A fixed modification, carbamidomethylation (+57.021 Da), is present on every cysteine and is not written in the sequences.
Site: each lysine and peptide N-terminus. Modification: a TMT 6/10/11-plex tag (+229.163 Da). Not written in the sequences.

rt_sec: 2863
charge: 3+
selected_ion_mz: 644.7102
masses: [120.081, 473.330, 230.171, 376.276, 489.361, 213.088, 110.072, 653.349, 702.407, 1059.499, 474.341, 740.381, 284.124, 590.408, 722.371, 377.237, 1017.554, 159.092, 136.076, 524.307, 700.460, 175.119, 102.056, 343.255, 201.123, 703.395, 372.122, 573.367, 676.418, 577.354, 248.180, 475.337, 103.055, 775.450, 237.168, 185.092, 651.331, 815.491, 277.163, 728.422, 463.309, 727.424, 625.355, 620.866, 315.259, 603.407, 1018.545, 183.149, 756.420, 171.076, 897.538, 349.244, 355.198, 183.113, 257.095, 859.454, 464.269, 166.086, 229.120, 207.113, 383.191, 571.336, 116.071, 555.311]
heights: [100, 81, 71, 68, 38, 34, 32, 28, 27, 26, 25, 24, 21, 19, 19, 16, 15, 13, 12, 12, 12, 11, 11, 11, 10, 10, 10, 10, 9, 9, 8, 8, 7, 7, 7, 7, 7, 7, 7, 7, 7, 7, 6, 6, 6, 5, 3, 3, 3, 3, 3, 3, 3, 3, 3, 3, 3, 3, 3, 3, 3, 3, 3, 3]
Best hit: LMVEISDPDLTLK
Estimated probability: 99%
Alternative assignments: -
Mods: only the fixed ones
Precursor error: +1.7 ppm
Intensity explained: 30%
Observed mass: 1931.109 Da
Residues the ladder does not order: M2-V3, S6-D7, P8-L10
Peak labels: 102.056 -> E immonium, 230.171 -> whole tag, 315.259 -> a1, 343.255 -> b1, 376.276 -> y1, 489.361 -> y2, 573.367 -> b3, 590.408 -> y3, 702.407 -> b4, 815.491 -> b5, 1017.554 -> b7

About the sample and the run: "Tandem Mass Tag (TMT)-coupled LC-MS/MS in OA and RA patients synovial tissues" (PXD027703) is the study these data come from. In terms of species, the sample is from Homo sapiens. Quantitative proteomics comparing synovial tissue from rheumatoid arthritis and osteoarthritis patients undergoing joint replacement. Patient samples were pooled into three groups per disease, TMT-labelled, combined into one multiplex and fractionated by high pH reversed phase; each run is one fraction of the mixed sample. Experimental condition: run type: fraction series; material: synovial tissue; mixed groups: rheumatoid arthritis pools and osteoarthritis pools; extract: high pH reversed-phase peptide fraction. Cleaved with trypsin. The instrument in this experiment was Q Exactive; ions were fragmented by HCD.